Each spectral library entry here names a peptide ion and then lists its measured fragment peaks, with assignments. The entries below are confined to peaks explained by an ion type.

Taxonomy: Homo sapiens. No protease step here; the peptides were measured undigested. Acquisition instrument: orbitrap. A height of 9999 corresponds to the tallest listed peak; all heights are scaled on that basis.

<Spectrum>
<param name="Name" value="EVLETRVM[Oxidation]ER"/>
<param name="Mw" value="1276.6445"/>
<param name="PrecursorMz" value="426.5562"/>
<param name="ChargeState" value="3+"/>
<mass>985.544 1049.542 936.457 807.412 872.459 743.416 918.446 201.124 175.119 102.056 215.139 243.134 1084.614 211.108 229.118 451.203 321.688 112.087 486.267 387.198 574.810 516.271 790.385 324.192 350.518 353.686 550.268</mass>
<rel>9999 9921 9809 8163 6450 5122 3117 2600 1415 915 696 667 529 511 319 306 295 280 276 274 241 227 211 210 199 137 131</rel>
<annotation>"y8-CH4SO" "y8" "y7" "y6" "y7-CH4SO" "y6-CH4SO" "y7-H2O" "a2" "y1" "a1" "LE-CO internal" "LE internal" "y9-CH4SO" "b2-H2O" "b2" "y3" "y5-CH4SO^2" "imm(R-NH3)" "y4-CH4SO" "y3-CH4SO" "y9^2" "y8-H2O^2" "y6-NH3" "b3-H2O" "y8^3" "y5^2" "y4"</annotation>
</Spectrum>
Confidence: 0.99

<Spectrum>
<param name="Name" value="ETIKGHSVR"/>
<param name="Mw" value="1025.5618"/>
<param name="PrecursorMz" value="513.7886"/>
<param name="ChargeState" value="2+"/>
<mass>555.300 683.396 796.481 86.097 175.120 897.527 498.280 213.087 231.098 361.220 110.072 84.081 326.173 203.103 242.186 74.061 666.363 72.081 343.208 648.343 511.288 102.056 187.108 84.045 169.097 278.155 274.188 538.272 186.124</mass>
<rel>9999 9690 4427 2352 1906 1747 1662 1602 1315 941 837 733 717 682 599 561 429 354 353 328 281 273 244 233 221 215 214 213 185</rel>
<annotation>"y5" "y6" "y7" "imm(L/I)" "y1" "y8" "y4" "b2-H2O" "b2" "y3" "imm(H)" "imm(K-NH3)" "b3-H2O" "a2" "IK internal" "imm(T)" "b6" "imm(V)" "y3-H2O" "b6-H2O" "b5-H2O" "a1" "SV internal" "imm(E-H2O)" "SV-H2O internal" "y5^2" "y2" "y5-NH3" "KG internal"</annotation>
</Spectrum>
Confidence: 0.99